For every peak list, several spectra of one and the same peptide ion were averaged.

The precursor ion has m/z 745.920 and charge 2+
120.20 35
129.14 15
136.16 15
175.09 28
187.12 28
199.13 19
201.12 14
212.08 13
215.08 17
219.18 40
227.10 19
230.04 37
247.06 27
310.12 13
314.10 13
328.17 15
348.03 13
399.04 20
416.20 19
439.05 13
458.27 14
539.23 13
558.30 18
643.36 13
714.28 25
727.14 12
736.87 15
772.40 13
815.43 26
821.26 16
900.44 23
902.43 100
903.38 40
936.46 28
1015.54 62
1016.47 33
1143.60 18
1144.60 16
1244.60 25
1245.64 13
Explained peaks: y1 175.09; y3 416.20; y5 643.36; y6 714.28; y7 815.43; y8 902.43; y9 1015.54; y10 1143.60; y11 1244.60; b2 247.06; b3 348.03; b4-H2O 458.27; a2 219.18; precursor-H2O++ 736.87; immonium F 120.20; y8 iso1 903.38; y9 iso1 1016.47; y10 iso1 1144.60; y11 iso1 1245.64
Shortlist:
1. VFTQLSTANIIQR 99%
Chemical formula: C66H111N19O20; Monoisotopic mass: 1489.8253 Da; Explained intensity: 60%; Bond coverage: 9 of 12

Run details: Taxon: Zea mays. Fragmentation was carried out by HCD. Expect fragment mass errors of up to 0.5 m/z.